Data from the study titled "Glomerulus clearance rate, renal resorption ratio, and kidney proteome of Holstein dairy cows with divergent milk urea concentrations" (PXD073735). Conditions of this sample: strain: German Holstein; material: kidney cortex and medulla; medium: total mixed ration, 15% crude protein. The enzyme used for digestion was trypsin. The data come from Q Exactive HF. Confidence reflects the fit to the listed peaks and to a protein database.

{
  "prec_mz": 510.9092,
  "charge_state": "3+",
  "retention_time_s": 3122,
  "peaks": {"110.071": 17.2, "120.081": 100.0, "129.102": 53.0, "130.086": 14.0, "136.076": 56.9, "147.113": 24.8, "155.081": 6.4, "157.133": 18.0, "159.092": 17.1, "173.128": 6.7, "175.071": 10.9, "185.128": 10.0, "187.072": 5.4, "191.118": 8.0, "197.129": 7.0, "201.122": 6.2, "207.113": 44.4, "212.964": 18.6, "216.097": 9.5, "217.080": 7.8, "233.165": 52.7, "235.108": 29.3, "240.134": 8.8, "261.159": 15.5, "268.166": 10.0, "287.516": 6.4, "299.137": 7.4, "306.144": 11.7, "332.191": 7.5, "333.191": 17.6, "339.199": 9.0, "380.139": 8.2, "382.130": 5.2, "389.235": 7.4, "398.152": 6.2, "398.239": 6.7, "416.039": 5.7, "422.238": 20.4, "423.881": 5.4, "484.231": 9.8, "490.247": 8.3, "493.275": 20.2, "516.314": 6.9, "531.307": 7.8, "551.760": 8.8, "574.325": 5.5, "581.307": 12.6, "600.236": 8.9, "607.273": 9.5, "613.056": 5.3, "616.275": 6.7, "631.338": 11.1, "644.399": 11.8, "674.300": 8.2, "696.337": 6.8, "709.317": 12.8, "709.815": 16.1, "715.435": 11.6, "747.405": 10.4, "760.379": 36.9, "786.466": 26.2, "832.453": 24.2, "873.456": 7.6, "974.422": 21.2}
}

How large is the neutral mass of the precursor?
1529.706 Da, obtained as 3 × (m/z − 1.00728).

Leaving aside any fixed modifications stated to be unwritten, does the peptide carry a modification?
Yes, specifically deamidation on N7.

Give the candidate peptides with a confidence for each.
#1 IADEKYN(+0.98)DTFWK, 95%

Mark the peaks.
120.08,F immonium
129.10,y1-18
130.09,y1-17
136.08,Y immonium
147.11,y1
157.13,a2
159.09,W immonium
185.13,b2
333.19,y2
551.76,y8^2
581.31,y4
607.27,y9-18^2
696.34,y5
709.32,y11^2
709.82,y11^2 M+1
974.42,y7